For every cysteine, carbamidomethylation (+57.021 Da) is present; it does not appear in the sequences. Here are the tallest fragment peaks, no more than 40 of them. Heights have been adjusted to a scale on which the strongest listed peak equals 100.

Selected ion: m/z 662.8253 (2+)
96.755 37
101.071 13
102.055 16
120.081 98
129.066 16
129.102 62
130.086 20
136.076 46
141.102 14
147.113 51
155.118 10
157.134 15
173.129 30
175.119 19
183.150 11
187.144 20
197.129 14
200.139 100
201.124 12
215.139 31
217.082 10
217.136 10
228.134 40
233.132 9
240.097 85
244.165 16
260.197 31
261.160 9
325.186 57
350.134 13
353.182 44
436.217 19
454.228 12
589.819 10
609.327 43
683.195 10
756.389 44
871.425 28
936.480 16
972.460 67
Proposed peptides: {"(pyro)-QQITDFGYEIK": "firm"}
Modified residues: cyclisation to pyroglutamate on the N-terminus
Calculated monoisotopic mass: 1323.6347 Da
From protein: Mannosyl-oligosaccharide glucosidase (TRIADDRAFT_19077, B3RIA9)
Protein positions: 68-78
Measured neutral mass: 1323.636 Da
Order not fixed by the main ion series: Q1-Q2, G7-E9
Interpreted peaks:
147.113: y1
260.197: y2
609.327: y5
756.389: y6
871.425: y7
436.217: y7++
972.460: y8
240.097: b2
353.182: b3
454.228: b4
129.102: y1-H2O
130.086: y1-NH3
325.186: a3
187.144: internal IT-CO
197.129: internal IT-H2O
215.139: internal IT
217.082: internal TD
350.134: internal GYE
101.071: imm(Q)
102.055: imm(E)
120.081: imm(F)
136.076: imm(Y)

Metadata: Derived from Trichoplax sp. H2. Experimental condition: material: whole animals. Cleavage enzyme: trypsin. The fragmentation method was HCD, and the measurements were made on Q Exactive.